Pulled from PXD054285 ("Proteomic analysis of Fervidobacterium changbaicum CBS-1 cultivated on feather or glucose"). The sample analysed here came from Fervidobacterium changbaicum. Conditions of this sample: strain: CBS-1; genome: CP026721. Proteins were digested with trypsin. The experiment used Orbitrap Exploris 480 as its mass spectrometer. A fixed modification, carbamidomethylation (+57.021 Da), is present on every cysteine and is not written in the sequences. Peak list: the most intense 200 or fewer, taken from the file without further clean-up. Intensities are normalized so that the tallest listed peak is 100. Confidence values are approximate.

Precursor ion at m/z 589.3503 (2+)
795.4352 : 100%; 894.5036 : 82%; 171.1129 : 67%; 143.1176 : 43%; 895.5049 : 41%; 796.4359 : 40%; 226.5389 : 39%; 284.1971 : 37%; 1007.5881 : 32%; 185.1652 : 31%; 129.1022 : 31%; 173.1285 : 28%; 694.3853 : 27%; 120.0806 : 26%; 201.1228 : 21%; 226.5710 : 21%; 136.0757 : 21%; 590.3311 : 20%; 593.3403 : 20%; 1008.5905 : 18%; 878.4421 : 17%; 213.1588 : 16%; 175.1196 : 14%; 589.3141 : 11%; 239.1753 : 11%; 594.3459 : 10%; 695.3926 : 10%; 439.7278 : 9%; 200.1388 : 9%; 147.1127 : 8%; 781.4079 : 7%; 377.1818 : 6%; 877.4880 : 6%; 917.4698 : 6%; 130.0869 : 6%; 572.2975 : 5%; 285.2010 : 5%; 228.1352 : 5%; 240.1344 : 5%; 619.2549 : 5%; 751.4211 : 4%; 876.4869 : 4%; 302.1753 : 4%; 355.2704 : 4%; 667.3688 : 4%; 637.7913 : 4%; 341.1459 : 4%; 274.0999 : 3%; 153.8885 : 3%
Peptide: AVIVTTGTFLR
Assignment confidence: high, 99%
Could also be: none found
Modified residues: none | Share of listed intensity explained: 71% | Source protein: tRNA uridine 5-carboxymethylaminomethyl modification enzyme MnmG (mnmG, A0ABX5QSV1) | Protein's organism: Fervidobacterium changbaicum | Order not fixed by the main ion series: A1-V2, G7-L10
Peak annotations:
175.12  y1 +R
593.34  y5
694.39  y6 +T
795.44  y7 +T
894.50  y8 +V
1007.59  y9 +I
171.11  b2 +AV
284.20  b3 +I
876.49  y8-H2O
143.12  a2
173.13  internal-VT-CO
185.17  internal-VI-CO
201.12  internal-VT
213.16  internal-VI
120.08  Imm-F
285.20  b3 M+1
594.35  y5 M+1
695.39  y6 M+1
796.44  y7 M+1
895.50  y8 M+1
1008.59  y9 M+1